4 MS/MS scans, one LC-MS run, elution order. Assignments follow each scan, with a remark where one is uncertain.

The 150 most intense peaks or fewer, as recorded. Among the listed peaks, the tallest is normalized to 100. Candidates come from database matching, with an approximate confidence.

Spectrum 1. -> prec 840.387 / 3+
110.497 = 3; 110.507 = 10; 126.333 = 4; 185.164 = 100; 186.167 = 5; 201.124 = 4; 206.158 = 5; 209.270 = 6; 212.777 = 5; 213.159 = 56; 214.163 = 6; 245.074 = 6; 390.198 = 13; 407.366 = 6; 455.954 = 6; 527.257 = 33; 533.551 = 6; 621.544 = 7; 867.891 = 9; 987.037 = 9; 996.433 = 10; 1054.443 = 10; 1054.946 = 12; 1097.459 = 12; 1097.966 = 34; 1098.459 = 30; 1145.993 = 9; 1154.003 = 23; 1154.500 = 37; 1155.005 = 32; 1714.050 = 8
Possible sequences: {"LVLSDEEASFESEQANKDHNEK": "60%"}
Neutral mass: 2518.139 Da
Interpreted peaks: a2 at 185.164, a2 13C at 186.167, internal LS at 201.124, b2 at 213.159, b2 13C at 214.163, internal DE at 245.074, y3 at 390.198, y4 at 527.257, y17++ at 996.433, y19++ at 1097.459, y20++ at 1154.003, y20++ 13C at 1154.500, y20++ 13C2 at 1155.005

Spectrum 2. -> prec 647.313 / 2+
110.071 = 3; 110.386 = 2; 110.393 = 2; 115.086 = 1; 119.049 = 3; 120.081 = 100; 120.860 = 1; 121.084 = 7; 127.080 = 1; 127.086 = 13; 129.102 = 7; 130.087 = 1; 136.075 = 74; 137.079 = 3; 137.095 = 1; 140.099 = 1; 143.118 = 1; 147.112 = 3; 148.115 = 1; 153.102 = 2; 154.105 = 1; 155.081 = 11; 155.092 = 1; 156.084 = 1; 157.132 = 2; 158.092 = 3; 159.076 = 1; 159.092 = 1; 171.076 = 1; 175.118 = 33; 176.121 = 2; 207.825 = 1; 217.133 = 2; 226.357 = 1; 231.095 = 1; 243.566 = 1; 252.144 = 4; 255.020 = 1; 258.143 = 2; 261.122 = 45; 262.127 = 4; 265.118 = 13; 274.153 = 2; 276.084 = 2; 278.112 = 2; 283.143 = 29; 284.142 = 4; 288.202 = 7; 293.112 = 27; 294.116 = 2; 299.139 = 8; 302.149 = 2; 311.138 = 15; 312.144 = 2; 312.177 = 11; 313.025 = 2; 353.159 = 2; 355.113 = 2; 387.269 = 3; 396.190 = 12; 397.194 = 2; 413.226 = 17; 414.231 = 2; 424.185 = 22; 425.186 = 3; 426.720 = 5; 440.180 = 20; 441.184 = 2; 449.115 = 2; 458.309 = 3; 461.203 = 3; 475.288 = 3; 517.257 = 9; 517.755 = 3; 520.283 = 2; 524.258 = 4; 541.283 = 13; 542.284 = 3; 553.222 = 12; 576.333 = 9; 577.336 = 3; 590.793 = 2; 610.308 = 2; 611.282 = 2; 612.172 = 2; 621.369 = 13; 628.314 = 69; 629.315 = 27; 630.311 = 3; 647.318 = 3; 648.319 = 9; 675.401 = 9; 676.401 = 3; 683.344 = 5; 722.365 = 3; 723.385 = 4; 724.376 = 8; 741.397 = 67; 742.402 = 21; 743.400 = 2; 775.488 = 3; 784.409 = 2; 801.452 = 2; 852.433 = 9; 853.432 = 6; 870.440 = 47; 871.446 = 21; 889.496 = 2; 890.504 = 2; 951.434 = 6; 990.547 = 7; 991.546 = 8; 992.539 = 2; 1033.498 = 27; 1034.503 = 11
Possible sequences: {"(ac)-AFYELSQTHR": "99%"}
Modifications: acetylation on the N-terminus
Backbone bonds with an ion: 9 of 9
Neutral mass: 1292.611 Da
Interpreted peaks: immonium H at 110.071, immonium F at 120.081, immonium F 13C at 121.084, immonium Y at 136.075, immonium Y 13C at 137.079, y1-NH3 at 158.092, y1 at 175.118, y1 13C at 176.121, b2 at 261.122, b2 13C at 262.127, internal YE-CO at 265.118, internal FY-CO at 283.143, internal YE at 293.112, internal YE 13C at 294.116, internal FY at 311.138, internal FY 13C at 312.144, y2 at 312.177, a3 at 396.190, a3 13C at 397.194, y3 at 413.226, y3 13C at 414.231, b3 at 424.185, b3 13C at 425.186, y7-H2O++ at 426.720, internal FYE at 440.180, internal FYE 13C at 441.184, y8++ at 517.257, y8++ 13C at 517.755, y4-NH3 at 524.258, y4 at 541.283, y4 13C at 542.284, b4 at 553.222, y9++ at 590.793, y5-H2O at 610.308, y5-NH3 at 611.282, y5 at 628.314, y5 13C at 629.315, y6-H2O at 723.385, y6-NH3 at 724.376, y6 at 741.397, y6 13C at 742.402, y6 13C2 at 743.400, y7-H2O at 852.433, y7-H2O 13C at 853.432, y7 at 870.440, y7 13C at 871.446, y8 at 1033.498, y8 13C at 1034.503

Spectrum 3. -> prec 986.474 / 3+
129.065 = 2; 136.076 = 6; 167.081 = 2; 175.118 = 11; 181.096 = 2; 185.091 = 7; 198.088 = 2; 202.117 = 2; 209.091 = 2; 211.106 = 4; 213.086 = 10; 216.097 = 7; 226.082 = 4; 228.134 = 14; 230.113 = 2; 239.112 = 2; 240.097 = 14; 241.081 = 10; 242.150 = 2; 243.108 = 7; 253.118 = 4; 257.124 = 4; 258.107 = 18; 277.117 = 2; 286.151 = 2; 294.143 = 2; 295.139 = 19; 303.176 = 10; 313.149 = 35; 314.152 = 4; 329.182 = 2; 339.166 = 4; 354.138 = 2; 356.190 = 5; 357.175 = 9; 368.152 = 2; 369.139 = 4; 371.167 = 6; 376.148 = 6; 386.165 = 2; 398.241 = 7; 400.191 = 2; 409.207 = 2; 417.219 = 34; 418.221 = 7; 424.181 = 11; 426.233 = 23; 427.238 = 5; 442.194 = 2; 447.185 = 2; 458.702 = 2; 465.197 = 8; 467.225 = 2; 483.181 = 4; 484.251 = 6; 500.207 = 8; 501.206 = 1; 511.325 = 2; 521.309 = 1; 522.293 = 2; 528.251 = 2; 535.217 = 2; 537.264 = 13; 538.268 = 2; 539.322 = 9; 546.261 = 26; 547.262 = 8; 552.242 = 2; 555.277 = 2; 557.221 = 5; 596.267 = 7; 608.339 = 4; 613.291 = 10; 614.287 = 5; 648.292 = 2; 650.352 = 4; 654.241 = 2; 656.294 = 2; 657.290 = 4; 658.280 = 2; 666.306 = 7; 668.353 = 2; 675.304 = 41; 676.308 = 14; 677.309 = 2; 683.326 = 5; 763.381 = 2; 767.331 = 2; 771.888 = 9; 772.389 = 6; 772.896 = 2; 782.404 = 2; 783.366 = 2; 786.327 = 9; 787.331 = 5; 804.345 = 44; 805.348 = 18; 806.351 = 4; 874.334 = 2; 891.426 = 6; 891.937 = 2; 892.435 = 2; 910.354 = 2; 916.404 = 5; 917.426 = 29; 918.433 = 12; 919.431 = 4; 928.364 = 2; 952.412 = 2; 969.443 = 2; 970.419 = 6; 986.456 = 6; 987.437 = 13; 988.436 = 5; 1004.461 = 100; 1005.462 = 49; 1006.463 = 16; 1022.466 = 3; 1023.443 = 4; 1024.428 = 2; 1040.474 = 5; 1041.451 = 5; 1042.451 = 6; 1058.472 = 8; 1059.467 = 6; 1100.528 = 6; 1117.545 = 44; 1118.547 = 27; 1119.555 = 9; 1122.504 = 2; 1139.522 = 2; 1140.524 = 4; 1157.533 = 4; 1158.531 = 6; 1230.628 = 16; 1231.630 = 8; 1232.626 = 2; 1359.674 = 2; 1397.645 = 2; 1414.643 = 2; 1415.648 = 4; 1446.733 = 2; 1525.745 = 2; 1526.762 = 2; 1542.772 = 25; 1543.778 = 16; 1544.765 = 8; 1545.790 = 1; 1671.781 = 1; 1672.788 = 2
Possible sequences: {"INQQESTDAAVQEPSQLISLEEENQR isolated at M+1": "90%"}
Modifications: none
Backbone bonds with an ion: 18 of 25
Neutral mass: 2956.400 Da (M+1 peak)
Interpreted peaks: internal PS-H2O at 167.081, y1 at 175.118, internal PS at 185.091, internal SQ-H2O at 198.088, b2-NH3 at 211.106, internal SQ at 216.097, b2 at 228.134, internal QE-CO at 230.113, internal QE-H2O at 240.097, internal QL at 242.150, internal NQ at 243.108, internal QQ at 257.124, internal QE at 258.107, y2-NH3 at 286.151, internal PSQ-H2O at 295.139, y2 at 303.176, internal PSQ at 313.149, internal PSQ 13C at 314.152, internal SQL at 329.182, b3-NH3 at 339.166, b3 at 356.190, internal VQE at 357.175, internal QQE-H2O at 368.152, internal NQQ at 371.167, internal QQE at 386.165, y3-NH3 at 400.191, y3 at 417.219, y3 13C at 418.221, internal PSQL at 426.233, internal PSQL 13C at 427.238, internal QEPS at 442.194, b4-NH3 at 467.225, b4 at 484.251, internal NQQE at 500.207, internal NQQE 13C at 501.206, y4-H2O at 528.251, y4 at 546.261, y4 13C at 547.262, b5-NH3 at 596.267, b5 at 613.291, y5-H2O at 657.290, y5-NH3 at 658.280, y5 at 675.304, y5 13C at 676.308, y5 13C2 at 677.309, y13-NH3++ at 763.381, y13++ at 771.888, y13++ 13C at 772.389, y13++ 13C2 at 772.896, b7-H2O at 783.366, y6 at 804.345, y6 13C at 805.348, y6 13C2 at 806.351, y15-H2O++ at 891.426, b8 at 916.404, y7 at 917.426, y7 13C at 918.433, y7 13C2 at 919.431, y8 at 1004.461, y8 13C at 1005.462, y8 13C2 at 1006.463, b10-NH3 at 1041.451, b10-NH3 13C at 1042.451, b10 at 1058.472, b10 13C at 1059.467, y9-NH3 at 1100.528, y9 at 1117.545, y9 13C at 1118.547, y9 13C2 at 1119.555, b11-H2O at 1139.522, b11-H2O 13C at 1140.524, b11 at 1157.533, b11 13C at 1158.531, y10 at 1230.628, y10 13C at 1231.630, y10 13C2 at 1232.626, b13 at 1414.643, b13 13C at 1415.648, y13-NH3 at 1525.745, y13 at 1542.772, y13 13C at 1543.778

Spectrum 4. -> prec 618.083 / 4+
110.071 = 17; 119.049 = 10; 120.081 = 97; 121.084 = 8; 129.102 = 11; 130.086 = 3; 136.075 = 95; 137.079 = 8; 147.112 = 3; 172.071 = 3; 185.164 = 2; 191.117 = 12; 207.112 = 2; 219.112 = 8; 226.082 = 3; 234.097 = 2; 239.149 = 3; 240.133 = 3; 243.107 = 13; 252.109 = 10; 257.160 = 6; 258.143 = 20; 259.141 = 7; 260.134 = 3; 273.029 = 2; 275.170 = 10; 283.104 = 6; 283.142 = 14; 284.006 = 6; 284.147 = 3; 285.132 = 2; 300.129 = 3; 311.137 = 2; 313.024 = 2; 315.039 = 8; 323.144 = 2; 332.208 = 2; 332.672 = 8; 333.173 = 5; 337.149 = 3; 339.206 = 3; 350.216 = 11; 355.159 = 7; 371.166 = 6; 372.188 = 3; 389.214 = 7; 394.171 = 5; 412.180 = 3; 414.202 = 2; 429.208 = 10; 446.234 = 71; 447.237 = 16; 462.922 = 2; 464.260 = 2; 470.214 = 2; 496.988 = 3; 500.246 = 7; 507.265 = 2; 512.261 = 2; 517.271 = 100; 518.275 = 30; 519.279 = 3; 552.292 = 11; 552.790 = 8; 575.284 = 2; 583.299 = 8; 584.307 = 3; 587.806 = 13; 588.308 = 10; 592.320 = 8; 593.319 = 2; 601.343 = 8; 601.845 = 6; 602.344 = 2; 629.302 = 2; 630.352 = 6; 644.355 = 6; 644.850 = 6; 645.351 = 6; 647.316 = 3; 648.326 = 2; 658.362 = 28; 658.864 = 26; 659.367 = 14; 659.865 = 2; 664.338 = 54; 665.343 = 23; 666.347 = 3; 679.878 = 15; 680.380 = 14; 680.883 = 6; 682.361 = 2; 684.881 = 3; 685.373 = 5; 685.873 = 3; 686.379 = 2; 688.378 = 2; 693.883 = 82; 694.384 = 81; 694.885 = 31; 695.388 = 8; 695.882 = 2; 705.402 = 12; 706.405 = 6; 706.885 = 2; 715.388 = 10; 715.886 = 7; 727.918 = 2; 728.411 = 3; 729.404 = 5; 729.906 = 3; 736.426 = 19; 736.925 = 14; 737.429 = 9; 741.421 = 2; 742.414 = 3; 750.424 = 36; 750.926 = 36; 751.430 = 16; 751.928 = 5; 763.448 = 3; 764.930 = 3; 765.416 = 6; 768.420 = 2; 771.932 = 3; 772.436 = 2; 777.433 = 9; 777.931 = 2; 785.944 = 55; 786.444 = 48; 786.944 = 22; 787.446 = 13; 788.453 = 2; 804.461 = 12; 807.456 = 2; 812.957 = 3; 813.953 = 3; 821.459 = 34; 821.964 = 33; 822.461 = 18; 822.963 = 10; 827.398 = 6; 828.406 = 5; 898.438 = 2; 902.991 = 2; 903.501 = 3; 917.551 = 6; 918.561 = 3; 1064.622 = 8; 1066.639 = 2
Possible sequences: {"VLHNQLVLFHNAIAAYFAGNQK isolated at M+1": "90%"}
Modifications: none
Backbone bonds with an ion: 19 of 21
Neutral mass: 2468.303 Da (M+1 peak)
Interpreted peaks: immonium H at 110.071, immonium F at 120.081, immonium F 13C at 121.084, y1-H2O at 129.102, y1-NH3 at 130.086, immonium Y at 136.075, immonium Y 13C at 137.079, y1 at 147.112, internal GN at 172.071, a2 at 185.164, internal FA-CO at 191.117, internal FA at 219.112, internal NQ at 243.107, internal HN at 252.109, y2-H2O at 257.160, y2-NH3 at 258.143, y5++ at 259.141, y2 at 275.170, internal YF-CO at 283.142, internal YF-CO 13C at 284.147, internal FH at 285.132, internal GNQ at 300.129, internal YF at 311.137, internal HNA at 323.144, b3-H2O at 332.208, y6++ at 332.672, y6++ 13C at 333.173, b3 at 350.216, internal AGNQ at 371.166, y3-NH3 at 372.188, y3 at 389.214, y7++ at 414.202, y4-NH3 at 429.208, y4 at 446.234, y4 13C at 447.237, b12+++ at 462.922, b4 at 464.260, internal FHNA at 470.214, y5-NH3 at 500.246, internal LFHN at 512.261, y5 at 517.271, y5 13C at 518.275, y5 13C2 at 519.279, b5-NH3 at 575.284, b5 at 592.320, b5 13C at 593.319, b10++ at 601.343, b10++ 13C at 601.845, b10++ 13C2 at 602.344, y6-NH3 at 647.316, b11++ at 658.362, b11++ 13C at 658.864, b11++ 13C2 at 659.367, b11++ 13C3 at 659.865, y6 at 664.338, y6 13C at 665.343, y6 13C2 at 666.347, b12-H2O++ at 684.881, b12-NH3++ at 685.373, b12-NH3++ 13C at 685.873, b12-NH3++ 13C2 at 686.379, b6-NH3 at 688.378, b12++ at 693.883, b12++ 13C at 694.384, b12++ 13C2 at 694.885, b12++ 13C3 at 695.388, b6 at 705.402, b6 13C at 706.405, b13-H2O++ at 741.421, b13++ at 750.424, b13++ 13C at 750.926, b13++ 13C2 at 751.430, b13++ 13C3 at 751.928, b14-NH3++ at 777.433, b14-NH3++ 13C at 777.931, b14++ at 785.944, b14++ 13C at 786.444, b14++ 13C2 at 786.944, b14++ 13C3 at 787.446, b7 at 804.461, b15-NH3++ at 812.957, b15++ at 821.459, b15++ 13C at 821.964, b15++ 13C2 at 822.461, b15++ 13C3 at 822.963, y7 at 827.398, y7 13C at 828.406, y8 at 898.438, b16++ at 902.991, b8 at 917.551, b8 13C at 918.561, b9 at 1064.622

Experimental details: The sample was sourced from Homo sapiens. The proteins underwent trypsin digestion. For these spectra the fragmentation method was HCD.